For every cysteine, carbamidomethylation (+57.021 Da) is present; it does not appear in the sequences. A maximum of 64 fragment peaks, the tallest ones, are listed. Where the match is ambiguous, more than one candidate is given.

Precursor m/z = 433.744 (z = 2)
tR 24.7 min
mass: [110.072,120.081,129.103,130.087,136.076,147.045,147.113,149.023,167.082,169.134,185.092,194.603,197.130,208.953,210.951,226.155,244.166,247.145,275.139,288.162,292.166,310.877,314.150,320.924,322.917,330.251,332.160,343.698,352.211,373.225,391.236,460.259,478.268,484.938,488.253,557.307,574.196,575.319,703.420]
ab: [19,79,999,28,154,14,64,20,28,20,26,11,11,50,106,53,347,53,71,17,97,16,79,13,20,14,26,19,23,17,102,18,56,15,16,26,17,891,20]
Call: YKPSFPK
Estimated confidence: 99%
Lower-ranked matches: none close
PTMs: none; Cleavages seen: 6 of 6; From protein: Cyclin-dependent kinase 2 (CDK2, P24941); Location: 236-242; Taxon: Homo sapiens; Precursor neutral mass: 865.473 Da; Order taken from the database: none
Explained peaks:
  129.103 y1-18
  575.319 y5
  244.166 y2
  136.076 imm Y
  391.236 y3
  292.166 b2
  120.081 imm F
  314.150 int PSF-18
  275.139 b2-17
  147.113 y1
  478.268 y4
  226.155 y2-18
  167.082 int PS-18
  130.087 y1-17
  557.307 y5-18
  185.092 int PS
  332.160 int PSF
  352.211 y6(2+)
  703.420 y6
  343.698 y6-17(2+)
  460.259 y4-18
  373.225 y3-18
  288.162 y5(2+)

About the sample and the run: Organism: Homo sapiens. The experiment used HCD for fragmentation.